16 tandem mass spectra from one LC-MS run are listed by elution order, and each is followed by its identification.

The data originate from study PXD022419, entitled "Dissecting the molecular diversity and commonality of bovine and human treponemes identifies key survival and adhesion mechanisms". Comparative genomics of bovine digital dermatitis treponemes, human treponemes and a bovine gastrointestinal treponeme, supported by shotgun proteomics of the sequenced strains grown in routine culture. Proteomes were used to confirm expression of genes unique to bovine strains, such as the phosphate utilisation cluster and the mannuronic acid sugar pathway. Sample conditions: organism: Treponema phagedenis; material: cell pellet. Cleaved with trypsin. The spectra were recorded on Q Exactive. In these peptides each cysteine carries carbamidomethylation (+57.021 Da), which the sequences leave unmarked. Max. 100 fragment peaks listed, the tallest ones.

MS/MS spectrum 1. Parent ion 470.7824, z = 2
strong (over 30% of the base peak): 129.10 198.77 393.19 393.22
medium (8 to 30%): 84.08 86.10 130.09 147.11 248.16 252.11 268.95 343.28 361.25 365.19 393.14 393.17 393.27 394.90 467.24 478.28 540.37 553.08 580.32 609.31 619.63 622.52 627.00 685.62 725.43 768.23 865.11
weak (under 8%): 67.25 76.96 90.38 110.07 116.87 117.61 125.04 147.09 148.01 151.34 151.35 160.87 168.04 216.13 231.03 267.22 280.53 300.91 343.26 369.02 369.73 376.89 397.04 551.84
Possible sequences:
1. SKNHIITK (confidence 0.99)
Mods: none
Theoretical neutral mass: 939.5502 Da
Fragment annotation: {"147.11": "y1+", "248.16": "y2+", "361.25": "y3+", "725.43": "y6+", "216.13": "b2+", "467.24": "b4+", "580.32": "b5+", "129.10": "y1-H2O+", "130.09": "y1-NH3+", "84.08": "imm. K-NH3", "86.10": "imm. L/I", "110.07": "imm. H"}

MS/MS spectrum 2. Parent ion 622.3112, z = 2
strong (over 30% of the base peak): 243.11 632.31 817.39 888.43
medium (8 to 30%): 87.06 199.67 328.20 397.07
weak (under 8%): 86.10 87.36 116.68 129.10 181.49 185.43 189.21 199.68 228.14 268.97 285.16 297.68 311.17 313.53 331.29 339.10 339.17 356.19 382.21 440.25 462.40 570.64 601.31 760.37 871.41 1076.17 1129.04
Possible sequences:
1. AGNLAGQGGNAGTR (confidence 0.90)
Mods: none
Theoretical neutral mass: 1242.6065 Da
Fragment annotation: {"632.31": "y7+", "760.37": "y8+", "817.39": "y9+", "888.43": "y10+", "243.11": "b3+", "356.19": "b4+", "871.41": "y10-NH3+", "339.17": "b4-NH3+", "328.20": "a4+", "228.14": "int. NL", "285.16": "int. GNL", "86.10": "imm. L/I", "87.06": "imm. N"}

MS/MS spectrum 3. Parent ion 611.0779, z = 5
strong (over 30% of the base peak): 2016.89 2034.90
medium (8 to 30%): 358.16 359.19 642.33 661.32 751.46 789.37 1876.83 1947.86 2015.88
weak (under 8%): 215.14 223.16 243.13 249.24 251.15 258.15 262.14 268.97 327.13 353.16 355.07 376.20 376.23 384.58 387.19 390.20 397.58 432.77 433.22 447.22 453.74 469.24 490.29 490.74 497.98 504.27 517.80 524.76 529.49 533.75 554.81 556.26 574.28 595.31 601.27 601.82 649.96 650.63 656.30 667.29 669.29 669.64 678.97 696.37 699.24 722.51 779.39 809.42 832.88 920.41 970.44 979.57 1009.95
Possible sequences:
1. RQGTAQHNSMEAFHSHGASPMGASSQPDK (confidence 0.99)
Mods: none
Theoretical neutral mass: 3050.3471 Da
Fragment annotation: {"262.14": "y2+", "359.19": "y3+", "574.28": "y5+", "661.32": "y6+", "789.37": "y8+", "920.41": "y9+", "642.33": "b6+", "779.39": "b7+", "390.20": "b7++", "447.22": "b8++", "490.74": "b9++", "556.26": "b10++", "656.30": "b12++", "1876.83": "b17+", "1947.86": "b18+", "649.96": "b18+++", "2034.90": "b19+", "678.97": "b19+++", "469.24": "y4-H2O+", "832.88": "b15-H2O++", "2016.89": "b19-H2O+", "353.16": "int. SHGA"}

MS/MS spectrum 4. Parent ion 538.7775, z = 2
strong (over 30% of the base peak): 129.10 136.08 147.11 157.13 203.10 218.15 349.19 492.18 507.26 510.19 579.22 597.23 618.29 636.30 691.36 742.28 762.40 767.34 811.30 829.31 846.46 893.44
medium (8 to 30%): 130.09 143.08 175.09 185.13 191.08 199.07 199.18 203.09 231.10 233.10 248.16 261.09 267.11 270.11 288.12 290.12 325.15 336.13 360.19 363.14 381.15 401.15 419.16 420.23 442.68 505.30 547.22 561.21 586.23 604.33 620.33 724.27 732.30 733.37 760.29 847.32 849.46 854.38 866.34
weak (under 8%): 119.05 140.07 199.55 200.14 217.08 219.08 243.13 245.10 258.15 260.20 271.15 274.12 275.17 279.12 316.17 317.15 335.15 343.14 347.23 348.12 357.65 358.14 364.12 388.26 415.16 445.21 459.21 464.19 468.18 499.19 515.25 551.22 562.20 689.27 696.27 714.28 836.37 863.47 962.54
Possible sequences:
1. TELESEIQK (confidence 0.90)
Mods: none
Theoretical neutral mass: 1075.5397 Da
Fragment annotation: {"147.11": "y1+", "275.17": "y2+", "388.26": "y3+", "604.33": "y5+", "733.37": "y6+", "846.46": "y7+", "231.10": "b2+", "129.10": "y1-H2O+", "130.09": "y1-NH3+", "258.15": "y2-NH3+", "203.10": "a2+"}
Likely interfering peptide: ENHESYSMESAMAK, charge 3, m/z 538.56; its peaks: y2+ 218.15, y3+ 349.19, b3+ 381.15, y4+ 420.23, y5+ 507.26, b4+ 510.19, b5+ 597.23, y6+ 636.30, b6+ 760.29, y7+ 767.34, b7+ 847.32, y8+ 854.38

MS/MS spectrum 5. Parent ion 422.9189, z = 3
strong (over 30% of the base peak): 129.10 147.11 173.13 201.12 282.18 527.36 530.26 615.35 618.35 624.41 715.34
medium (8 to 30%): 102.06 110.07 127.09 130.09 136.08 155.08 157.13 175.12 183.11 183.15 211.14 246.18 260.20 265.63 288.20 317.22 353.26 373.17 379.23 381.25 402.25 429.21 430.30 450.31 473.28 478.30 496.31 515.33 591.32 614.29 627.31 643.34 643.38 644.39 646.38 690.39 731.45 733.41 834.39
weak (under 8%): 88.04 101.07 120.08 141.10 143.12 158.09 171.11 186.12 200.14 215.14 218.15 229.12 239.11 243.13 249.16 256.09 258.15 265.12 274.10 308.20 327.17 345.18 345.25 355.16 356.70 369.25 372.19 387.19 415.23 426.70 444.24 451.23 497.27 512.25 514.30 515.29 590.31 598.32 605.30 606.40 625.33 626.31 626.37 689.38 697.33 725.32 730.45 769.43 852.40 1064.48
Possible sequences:
1. TGKQDLPPLAVK (confidence 0.99)
Mods: none
Theoretical neutral mass: 1265.7343 Da
Fragment annotation: {"147.11": "y1+", "246.18": "y2+", "317.22": "y3+", "430.30": "y4+", "527.36": "y5+", "624.41": "y6+", "369.25": "y7++", "415.23": "b4+", "530.26": "b5+", "265.63": "b5++", "643.34": "b6+", "129.10": "y1-H2O+", "130.09": "y1-NH3+", "512.25": "b5-H2O+", "625.33": "b6-H2O+", "626.31": "b6-NH3+", "615.35": "a6+", "282.18": "int. PLA", "308.20": "int. LPP", "372.19": "int. KQD", "379.23": "int. PPLA", "381.25": "int. PLAV", "429.21": "int. GKQD", "478.30": "int. PPLAV", "88.04": "imm. D", "101.07": "imm. Q"}

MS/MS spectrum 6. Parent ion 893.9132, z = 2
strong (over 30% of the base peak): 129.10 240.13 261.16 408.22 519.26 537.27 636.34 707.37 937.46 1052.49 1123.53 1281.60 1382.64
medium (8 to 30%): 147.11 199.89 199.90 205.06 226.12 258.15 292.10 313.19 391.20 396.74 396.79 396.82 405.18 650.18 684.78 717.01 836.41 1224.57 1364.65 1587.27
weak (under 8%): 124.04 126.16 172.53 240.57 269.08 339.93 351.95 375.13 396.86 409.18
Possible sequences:
1. LSGM(+15.99)TGTADTEAVEFNK (confidence 0.99)
Mods: oxidation on M4
Theoretical neutral mass: 1785.8091 Da
Fragment annotation: {"147.11": "y1+", "261.16": "y2+", "408.22": "y3+", "537.27": "y4+", "636.34": "y5+", "707.37": "y6+", "836.41": "y7+", "937.46": "y8+", "1052.49": "y9+", "1123.53": "y10+", "1224.57": "y11+", "1281.60": "y12+", "1382.64": "y13+", "258.15": "b3+", "405.18": "b4+", "129.10": "y1-H2O+", "391.20": "y3-NH3+", "519.26": "y4-H2O+", "1364.65": "y13-H2O+", "240.13": "b3-H2O+", "205.06": "int. GM(+15.99)", "292.10": "int. SGM(+15.99)"}

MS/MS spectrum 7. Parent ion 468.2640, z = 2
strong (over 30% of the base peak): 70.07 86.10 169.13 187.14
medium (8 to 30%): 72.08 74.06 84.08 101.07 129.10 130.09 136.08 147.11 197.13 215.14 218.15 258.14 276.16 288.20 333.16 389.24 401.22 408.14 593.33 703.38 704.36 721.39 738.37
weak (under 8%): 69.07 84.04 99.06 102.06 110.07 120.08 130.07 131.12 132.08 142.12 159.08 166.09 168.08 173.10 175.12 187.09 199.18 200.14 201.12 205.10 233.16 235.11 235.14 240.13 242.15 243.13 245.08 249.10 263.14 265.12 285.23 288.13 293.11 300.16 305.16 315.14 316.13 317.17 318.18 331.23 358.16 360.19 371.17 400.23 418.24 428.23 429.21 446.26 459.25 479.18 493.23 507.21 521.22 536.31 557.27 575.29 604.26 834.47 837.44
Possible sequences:
1. TLQGFIEK (confidence 0.99)
Mods: none
Theoretical neutral mass: 934.5124 Da
Fragment annotation: {"147.11": "y1+", "276.16": "y2+", "389.24": "y3+", "536.31": "y4+", "593.33": "y5+", "721.39": "y6+", "834.47": "y7+", "215.14": "b2+", "129.10": "y1-H2O+", "130.09": "y1-NH3+", "258.14": "y2-H2O+", "703.38": "y6-H2O+", "704.36": "y6-NH3+", "197.13": "b2-H2O+", "74.06": "a1+", "187.14": "a2+", "205.10": "int. GF", "242.15": "int. LQ", "243.13": "int. IE", "318.18": "int. GFI", "333.16": "int. QGF", "84.04": "imm. E-H2O", "84.08": "imm. K-NH3", "86.10": "imm. L/I", "101.07": "imm. Q", "102.06": "imm. E", "120.08": "imm. F"}

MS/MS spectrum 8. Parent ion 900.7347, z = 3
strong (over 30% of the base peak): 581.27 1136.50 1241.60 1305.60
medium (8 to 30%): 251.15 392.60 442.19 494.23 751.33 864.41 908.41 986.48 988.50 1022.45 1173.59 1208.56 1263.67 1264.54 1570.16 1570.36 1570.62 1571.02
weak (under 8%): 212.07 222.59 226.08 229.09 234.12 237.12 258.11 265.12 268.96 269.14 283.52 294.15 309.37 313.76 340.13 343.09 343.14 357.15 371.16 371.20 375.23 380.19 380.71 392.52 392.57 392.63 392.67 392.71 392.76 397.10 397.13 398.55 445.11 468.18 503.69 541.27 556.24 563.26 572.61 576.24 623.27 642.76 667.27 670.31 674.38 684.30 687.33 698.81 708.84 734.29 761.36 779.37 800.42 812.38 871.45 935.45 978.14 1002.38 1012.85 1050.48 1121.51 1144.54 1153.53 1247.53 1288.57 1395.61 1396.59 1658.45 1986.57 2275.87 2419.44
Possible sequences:
1. IHESNPTENNQMPSADAIQEAEM(+15.99)K (confidence 0.99)
Mods: oxidation on M23
Theoretical neutral mass: 2699.1803 Da
Fragment annotation: {"294.15": "y2+", "494.23": "y4+", "623.27": "y5+", "751.33": "y6+", "864.41": "y7+", "935.45": "y8+", "1050.48": "y9+", "1121.51": "y10+", "1208.56": "y11+", "1305.60": "y12+", "251.15": "b2+", "380.19": "b3+", "581.27": "b5+", "779.37": "b7+", "908.41": "b8+", "1022.45": "b9+", "1136.50": "b10+", "1264.54": "b11+", "1395.61": "b12+", "687.33": "y6-CH4SO+", "734.29": "y6-NH3+", "800.42": "y7-CH4SO+", "871.45": "y8-CH4SO+", "986.48": "y9-CH4SO+", "1144.54": "y11-CH4SO+", "1241.60": "y12-CH4SO+", "1288.57": "y12-NH3+", "563.26": "b5-H2O+", "761.36": "b7-H2O+", "1247.53": "b11-NH3+", "229.09": "int. NN", "258.11": "int. QE", "357.15": "int. NNQ", "371.16": "int. PSAD", "371.20": "int. IQE", "442.19": "int. NPTE", "468.18": "int. HESN", "556.24": "int. PTENN", "684.30": "int. PTENNQ"}

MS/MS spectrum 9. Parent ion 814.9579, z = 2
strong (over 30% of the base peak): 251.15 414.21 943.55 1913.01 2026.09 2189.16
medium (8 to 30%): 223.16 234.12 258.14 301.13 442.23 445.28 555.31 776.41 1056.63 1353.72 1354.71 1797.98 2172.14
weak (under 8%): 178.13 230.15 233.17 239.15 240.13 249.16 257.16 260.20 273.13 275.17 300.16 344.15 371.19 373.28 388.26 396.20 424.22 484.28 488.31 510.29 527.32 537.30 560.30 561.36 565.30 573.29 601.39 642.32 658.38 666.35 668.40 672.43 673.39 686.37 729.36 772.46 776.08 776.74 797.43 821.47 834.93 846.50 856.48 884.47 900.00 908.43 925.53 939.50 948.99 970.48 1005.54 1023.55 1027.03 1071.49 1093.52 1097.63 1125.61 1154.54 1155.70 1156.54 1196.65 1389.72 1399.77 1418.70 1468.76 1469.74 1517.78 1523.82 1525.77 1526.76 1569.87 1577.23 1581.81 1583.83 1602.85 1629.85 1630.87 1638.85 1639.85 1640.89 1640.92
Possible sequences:
1. TKDEVLPGVETVTLK (confidence 0.90)
Mods: none
Theoretical neutral mass: 1627.9033 Da
Fragment annotation: {"260.20": "y2+", "561.36": "y5+", "846.50": "y8+", "943.55": "y9+", "1056.63": "y10+", "1155.70": "y11+", "1399.77": "y13+", "230.15": "b2+", "573.29": "b5+", "686.37": "b6+", "925.53": "y9-H2O+", "658.38": "a6+"}
Likely interfering peptide: IHYLDSAATSQRPQVVLDGLQK, charge 3, m/z 813.77; its peaks: b2+ 251.15, y2+ 275.17, y3+ 388.26, b3+ 414.21, y4+ 445.28, y5+ 560.30, b5+ 642.32, y6+ 673.39, b6+ 729.36, y7+ 772.46, y17+ 1797.98, y18+ 1913.01, y19+ 2026.09, y20+ 2189.16

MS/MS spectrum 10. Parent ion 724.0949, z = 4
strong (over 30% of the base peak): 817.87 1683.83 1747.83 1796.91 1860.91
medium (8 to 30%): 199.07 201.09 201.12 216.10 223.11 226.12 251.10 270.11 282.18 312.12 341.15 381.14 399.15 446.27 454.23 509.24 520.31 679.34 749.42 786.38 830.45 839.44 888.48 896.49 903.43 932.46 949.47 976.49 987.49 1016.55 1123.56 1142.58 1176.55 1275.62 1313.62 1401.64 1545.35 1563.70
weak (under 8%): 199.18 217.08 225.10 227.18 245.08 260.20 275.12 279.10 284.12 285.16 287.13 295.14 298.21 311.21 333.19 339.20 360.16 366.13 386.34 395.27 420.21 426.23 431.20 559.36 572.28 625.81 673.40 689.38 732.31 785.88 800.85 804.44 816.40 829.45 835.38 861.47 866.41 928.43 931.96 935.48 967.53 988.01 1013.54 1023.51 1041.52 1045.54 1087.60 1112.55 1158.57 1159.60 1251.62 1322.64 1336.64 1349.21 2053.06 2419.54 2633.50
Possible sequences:
1. EAESYDGPAIIIAYSHCISHGINM(+15.99)TK (confidence 0.90)
Mods: oxidation on M24
Theoretical neutral mass: 2892.3422 Da
Fragment annotation: {"509.24": "y4+", "679.34": "y6+", "816.40": "y7+", "903.43": "y8+", "1176.55": "y10+", "1313.62": "y11+", "1563.70": "y13+", "817.87": "y14++", "1747.83": "y15+", "1860.91": "y16+", "987.49": "y17++", "201.09": "b2+", "839.44": "y8-CH4SO+", "1112.55": "y10-CH4SO+", "1336.64": "y12-CH4SO+", "785.88": "y14-CH4SO++", "1683.83": "y15-CH4SO+", "1796.91": "y16-CH4SO+", "312.12": "b3-H2O+", "399.15": "b4-H2O+", "226.12": "int. GPA", "270.11": "int. DGP", "282.18": "int. PAI", "285.16": "int. GIN", "298.21": "int. AII", "339.20": "int. GPAI", "341.15": "int. DGPA", "366.13": "int. SYD", "395.27": "int. PAII"}
Likely interfering peptide: NTAIEQLKNPIMEGVLSADK, charge 3, m/z 724.39; its peaks: b2+ 216.10, b3+ 287.13, y4+ 420.21, y7+ 689.38, y9+ 949.47, y11+ 1159.60

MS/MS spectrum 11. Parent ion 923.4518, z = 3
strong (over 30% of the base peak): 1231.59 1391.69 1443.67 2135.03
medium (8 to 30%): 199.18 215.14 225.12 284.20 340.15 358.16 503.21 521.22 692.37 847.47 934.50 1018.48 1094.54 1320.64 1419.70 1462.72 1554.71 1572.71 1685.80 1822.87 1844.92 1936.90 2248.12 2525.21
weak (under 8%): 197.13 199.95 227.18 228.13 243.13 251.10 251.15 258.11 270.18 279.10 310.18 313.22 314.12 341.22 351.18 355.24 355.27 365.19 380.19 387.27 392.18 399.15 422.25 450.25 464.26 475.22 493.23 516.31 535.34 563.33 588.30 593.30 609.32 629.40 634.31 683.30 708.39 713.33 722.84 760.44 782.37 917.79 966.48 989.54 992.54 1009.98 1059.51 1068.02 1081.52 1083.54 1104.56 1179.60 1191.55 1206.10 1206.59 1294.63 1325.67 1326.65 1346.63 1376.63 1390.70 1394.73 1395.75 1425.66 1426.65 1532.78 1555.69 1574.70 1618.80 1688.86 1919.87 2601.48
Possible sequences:
1. ELDYIVVNHLEPDHCSSMIEVLR (confidence 0.99)
Mods: only the fixed ones
Theoretical neutral mass: 2767.3309 Da
Fragment annotation: {"387.27": "y3+", "516.31": "y4+", "629.40": "y5+", "760.44": "y6+", "847.47": "y7+", "934.50": "y8+", "1094.54": "y9+", "1231.59": "y10+", "1346.63": "y11+", "1443.67": "y12+", "1572.71": "y13+", "1685.80": "y14+", "1822.87": "y15+", "1936.90": "y16+", "1018.48": "y17++", "2135.03": "y18+", "1068.02": "y18++", "2248.12": "y19+", "1206.10": "y20++", "243.13": "b2+", "358.16": "b3+", "521.22": "b4+", "634.31": "b5+", "1083.54": "b9+", "1325.67": "b11+", "1191.55": "b20++", "1425.66": "y12-H2O+", "1426.65": "y12-NH3+", "713.33": "y12-H2O++", "1554.71": "y13-H2O+", "1555.69": "y13-NH3+", "1919.87": "y16-NH3+", "1009.98": "y17-NH3++", "1059.51": "y18-NH3++", "225.12": "b2-H2O+", "340.15": "b3-H2O+", "503.21": "b4-H2O+", "1179.60": "b10-NH3+", "215.14": "a2+", "493.23": "a4+", "251.10": "int. DY-CO", "251.15": "int. HL", "279.10": "int. DY", "351.18": "int. VNH", "365.19": "int. NHL", "380.19": "int. HLE", "392.18": "int. LDY", "450.25": "int. VVNH", "464.26": "int. VNHL", "1206.59": "y20++ isotope"}

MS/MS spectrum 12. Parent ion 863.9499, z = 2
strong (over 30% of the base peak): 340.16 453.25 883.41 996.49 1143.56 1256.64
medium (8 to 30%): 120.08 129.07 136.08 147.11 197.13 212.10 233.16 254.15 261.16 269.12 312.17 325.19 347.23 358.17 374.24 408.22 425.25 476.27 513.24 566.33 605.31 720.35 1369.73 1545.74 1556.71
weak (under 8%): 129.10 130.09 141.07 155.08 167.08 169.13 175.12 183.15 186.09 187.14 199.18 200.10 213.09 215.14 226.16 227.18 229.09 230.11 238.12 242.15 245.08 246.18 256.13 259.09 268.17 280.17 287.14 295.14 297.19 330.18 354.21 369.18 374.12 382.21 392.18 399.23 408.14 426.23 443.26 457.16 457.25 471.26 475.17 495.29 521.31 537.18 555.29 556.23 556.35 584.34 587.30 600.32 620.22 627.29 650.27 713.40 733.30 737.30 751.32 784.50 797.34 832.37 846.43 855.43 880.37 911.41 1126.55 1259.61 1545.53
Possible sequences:
1. AGAGTILFLYDEETVK (confidence 0.99)
Mods: none
Theoretical neutral mass: 1725.8825 Da
Fragment annotation: {"147.11": "y1+", "246.18": "y2+", "347.23": "y3+", "476.27": "y4+", "605.31": "y5+", "720.35": "y6+", "883.41": "y7+", "996.49": "y8+", "1143.56": "y9+", "1256.64": "y10+", "1369.73": "y11+", "129.07": "b2+", "200.10": "b3+", "358.17": "b5+", "471.26": "b6+", "584.34": "b7+", "129.10": "y1-H2O+", "130.09": "y1-NH3+", "587.30": "y5-H2O+", "340.16": "b5-H2O+", "453.25": "b6-H2O+", "566.33": "b7-H2O+", "713.40": "b8-H2O+", "330.18": "a5+", "443.26": "a6+", "556.35": "a7+", "855.43": "prec-NH3++", "186.09": "int. GAG", "187.14": "int. TI-CO", "197.13": "int. TI-H2O", "199.18": "int. IL-CO", "212.10": "int. AGT-H2O", "215.14": "int. TI", "227.18": "int. IL", "230.11": "int. AGT", "233.16": "int. LF-CO", "245.08": "int. DE", "259.09": "int. EE", "261.16": "int. LF", "287.14": "int. GAGT", "374.12": "int. DEE", "374.24": "int. ILF", "392.18": "int. LYD", "408.14": "int. YDE", "475.17": "int. DEET", "537.18": "int. YDEE", "120.08": "imm. F", "136.08": "imm. Y"}

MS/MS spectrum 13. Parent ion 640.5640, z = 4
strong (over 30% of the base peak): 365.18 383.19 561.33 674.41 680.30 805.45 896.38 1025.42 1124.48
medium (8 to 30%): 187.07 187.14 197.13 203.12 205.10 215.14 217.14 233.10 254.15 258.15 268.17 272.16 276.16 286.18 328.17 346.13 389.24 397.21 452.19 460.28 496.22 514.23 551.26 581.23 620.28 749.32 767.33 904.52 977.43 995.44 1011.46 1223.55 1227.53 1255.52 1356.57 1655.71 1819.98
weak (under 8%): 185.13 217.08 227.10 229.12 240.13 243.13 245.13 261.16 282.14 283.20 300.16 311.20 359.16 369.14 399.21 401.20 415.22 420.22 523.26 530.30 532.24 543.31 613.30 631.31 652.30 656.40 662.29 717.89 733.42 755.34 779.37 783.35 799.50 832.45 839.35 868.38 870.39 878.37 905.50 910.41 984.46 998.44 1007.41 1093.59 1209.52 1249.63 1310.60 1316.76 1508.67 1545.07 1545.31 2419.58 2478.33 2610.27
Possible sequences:
1. EGITMVEGGAHEVSEEVMLTALEK (confidence 0.99)
Mods: none
Theoretical neutral mass: 2558.2244 Da
Fragment annotation: {"276.16": "y2+", "389.24": "y3+", "460.28": "y4+", "561.33": "y5+", "674.41": "y6+", "805.45": "y7+", "904.52": "y8+", "1249.63": "y11+", "187.07": "b2+", "300.16": "b3+", "401.20": "b4+", "532.24": "b5+", "631.31": "b6+", "1310.60": "b13+", "1655.71": "b16+", "258.15": "y2-H2O+", "543.31": "y5-H2O+", "656.40": "y6-H2O+", "282.14": "b3-H2O+", "383.19": "b4-H2O+", "514.23": "b5-H2O+", "613.30": "b6-H2O+", "1508.67": "b15-H2O+", "272.16": "a3+", "185.13": "int. AL", "187.14": "int. IT-CO", "197.13": "int. IT-H2O", "205.10": "int. TM-CO", "215.14": "int. IT", "217.08": "int. SE", "217.14": "int. ML-CO", "229.12": "int. VE", "233.10": "int. TM", "243.13": "int. LE", "245.13": "int. ML", "268.17": "int. LTA-H2O", "286.18": "int. LTA", "346.13": "int. SEE", "415.22": "int. TALE"}

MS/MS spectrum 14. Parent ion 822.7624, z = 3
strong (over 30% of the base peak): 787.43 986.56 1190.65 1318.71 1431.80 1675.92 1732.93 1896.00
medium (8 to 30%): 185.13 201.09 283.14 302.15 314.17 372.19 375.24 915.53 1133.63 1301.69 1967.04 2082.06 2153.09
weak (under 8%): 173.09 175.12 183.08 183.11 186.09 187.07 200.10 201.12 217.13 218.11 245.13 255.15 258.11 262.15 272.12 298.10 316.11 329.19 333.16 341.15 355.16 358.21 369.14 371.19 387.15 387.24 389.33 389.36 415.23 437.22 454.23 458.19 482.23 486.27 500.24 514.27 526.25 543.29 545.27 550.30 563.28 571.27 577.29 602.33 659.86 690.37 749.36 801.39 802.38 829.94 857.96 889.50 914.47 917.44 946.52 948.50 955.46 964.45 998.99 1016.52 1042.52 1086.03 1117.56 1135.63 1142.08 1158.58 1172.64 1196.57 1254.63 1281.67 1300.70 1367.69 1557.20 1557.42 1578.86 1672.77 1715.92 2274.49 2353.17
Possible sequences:
1. LAEADAYGPFLQGFAKPLSDLSR (confidence 0.99)
Mods: none
Theoretical neutral mass: 2465.2591 Da
Fragment annotation: {"175.12": "y1+", "262.15": "y2+", "375.24": "y3+", "577.29": "y5+", "690.37": "y6+", "787.43": "y7+", "915.53": "y8+", "986.56": "y9+", "1133.63": "y10+", "1190.65": "y11+", "1318.71": "y12+", "659.86": "y12++", "1431.80": "y13+", "1578.86": "y14+", "1675.92": "y15+", "1732.93": "y16+", "1896.00": "y17+", "948.50": "y17++", "1967.04": "y18+", "2082.06": "y19+", "2153.09": "y20+", "2353.17": "y22+", "185.13": "b2+", "314.17": "b3+", "500.24": "b5+", "571.27": "b6+", "1172.64": "y11-H2O+", "1300.70": "y12-H2O+", "1301.69": "y12-NH3+", "829.94": "y15-NH3++", "1715.92": "y16-NH3+", "857.96": "y16-H2O++", "482.23": "b5-H2O+", "173.09": "int. AE-CO", "183.08": "int. AE-H2O", "183.11": "int. LS-H2O", "186.09": "int. QG", "187.07": "int. AD", "201.09": "int. AE", "201.12": "int. LS", "217.13": "int. PF-CO", "245.13": "int. PF", "258.11": "int. ADA", "272.12": "int. AEA", "298.10": "int. EAD-H2O", "302.15": "int. GPF", "316.11": "int. EAD", "333.16": "int. QGF", "358.21": "int. PFL", "387.15": "int. AEAD", "415.23": "int. GPFL", "486.27": "int. PFLQ", "543.29": "int. PFLQG"}

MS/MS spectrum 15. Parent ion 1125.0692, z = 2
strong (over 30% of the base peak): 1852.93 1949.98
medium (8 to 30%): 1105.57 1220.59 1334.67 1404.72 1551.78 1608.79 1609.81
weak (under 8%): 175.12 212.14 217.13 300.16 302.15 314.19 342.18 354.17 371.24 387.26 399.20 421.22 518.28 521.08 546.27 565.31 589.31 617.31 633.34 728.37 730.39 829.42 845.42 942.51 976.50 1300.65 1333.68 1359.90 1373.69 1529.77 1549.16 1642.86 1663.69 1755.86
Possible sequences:
1. ADIPPFGFAIDYLTYGGIYR (confidence 0.99)
Mods: none
Theoretical neutral mass: 2248.1205 Da
Fragment annotation: {"175.12": "y1+", "565.31": "y5+", "728.37": "y6+", "829.42": "y7+", "942.51": "y8+", "1105.57": "y9+", "1220.59": "y10+", "1333.68": "y11+", "1404.72": "y12+", "1551.78": "y13+", "1608.79": "y14+", "1755.86": "y15+", "1852.93": "y16+", "1949.98": "y17+", "300.16": "b3+", "845.42": "b8+", "302.15": "int. PFG", "342.18": "int. PPF", "399.20": "int. PPFG", "546.27": "int. PPFGF", "617.31": "int. PPFGFA", "633.34": "int. PFGFAI", "1609.81": "y14+ isotope"}

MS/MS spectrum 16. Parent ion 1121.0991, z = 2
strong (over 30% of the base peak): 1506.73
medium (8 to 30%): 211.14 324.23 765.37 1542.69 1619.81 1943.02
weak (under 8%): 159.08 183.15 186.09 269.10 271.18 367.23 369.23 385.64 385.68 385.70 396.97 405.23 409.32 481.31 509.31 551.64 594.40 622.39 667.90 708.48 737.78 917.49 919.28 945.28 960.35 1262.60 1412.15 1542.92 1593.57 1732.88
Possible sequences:
1. AGGIPLILPFTEDVAAAAEMVR (confidence 0.90)
Mods: none
Theoretical neutral mass: 2240.1875 Da
Fragment annotation: {"405.23": "y3+", "917.49": "y9+", "1506.73": "y14+", "1619.81": "y15+", "1732.88": "y16+", "186.09": "b3+", "509.31": "b6+", "622.39": "b7+", "481.31": "a6+", "594.40": "a7+", "183.15": "int. IP-CO", "211.14": "int. IP", "324.23": "int. IPL"}